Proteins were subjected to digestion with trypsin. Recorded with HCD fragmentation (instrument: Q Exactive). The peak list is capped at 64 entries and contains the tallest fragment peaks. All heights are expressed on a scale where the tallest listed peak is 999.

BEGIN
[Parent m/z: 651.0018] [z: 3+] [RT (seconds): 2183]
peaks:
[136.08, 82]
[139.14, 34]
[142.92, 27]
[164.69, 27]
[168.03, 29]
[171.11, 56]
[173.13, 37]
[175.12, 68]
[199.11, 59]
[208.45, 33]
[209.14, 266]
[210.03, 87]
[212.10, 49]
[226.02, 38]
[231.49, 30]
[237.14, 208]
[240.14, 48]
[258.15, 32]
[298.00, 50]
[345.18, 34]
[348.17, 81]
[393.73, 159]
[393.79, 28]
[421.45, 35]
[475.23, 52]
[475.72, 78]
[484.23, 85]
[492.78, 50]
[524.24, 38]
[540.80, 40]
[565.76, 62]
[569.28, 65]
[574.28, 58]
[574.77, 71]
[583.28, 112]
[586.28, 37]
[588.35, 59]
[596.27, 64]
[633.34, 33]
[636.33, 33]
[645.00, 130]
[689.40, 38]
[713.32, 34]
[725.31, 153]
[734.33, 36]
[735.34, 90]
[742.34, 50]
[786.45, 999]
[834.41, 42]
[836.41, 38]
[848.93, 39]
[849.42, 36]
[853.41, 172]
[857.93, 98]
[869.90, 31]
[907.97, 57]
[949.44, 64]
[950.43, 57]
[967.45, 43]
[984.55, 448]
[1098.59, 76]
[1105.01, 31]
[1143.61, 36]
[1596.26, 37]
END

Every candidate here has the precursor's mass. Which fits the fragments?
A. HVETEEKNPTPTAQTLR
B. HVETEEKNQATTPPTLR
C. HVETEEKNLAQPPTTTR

A fits best. Ion types: b and y; matched: 16 for A, 11 for B and 11 for C.

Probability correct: 0.99
Annotation:
* 175.12 = y1 +R
* 588.35 = y5
* 689.40 = y6 +T
* 786.45 = y7 +P
* 393.73 = y7++
* 984.55 = y9 +PT
* 492.78 = y9++
* 1098.59 = y10 +N
* 857.93 = y15++
* 237.14 = b2 +HV
* 596.27 = b5 +ETE
* 725.31 = b6 +E
* 853.41 = b7 +K
* 967.45 = b8 +N
* 484.23 = b8++
* 583.28 = b10++ +PT
* 540.80 = y10-H2O++
* 848.93 = y15-H2O++
* 849.42 = y15-NH3++
* 348.17 = b3-H2O
* 949.44 = b8-H2O
* 950.43 = b8-NH3
* 475.23 = b8-H2O++
* 475.72 = b8-NH3++
* 524.24 = b9-NH3++
* 574.28 = b10-H2O++
* 574.77 = b10-NH3++
* 209.14 = a2
* 645.00 = parent-H2O+++
* 171.11 = int(PT-CO)
* 199.11 = int(PT)
* 212.10 = int(NP)
* 240.14 = int(EK-H2O)
* 258.15 = int(EK)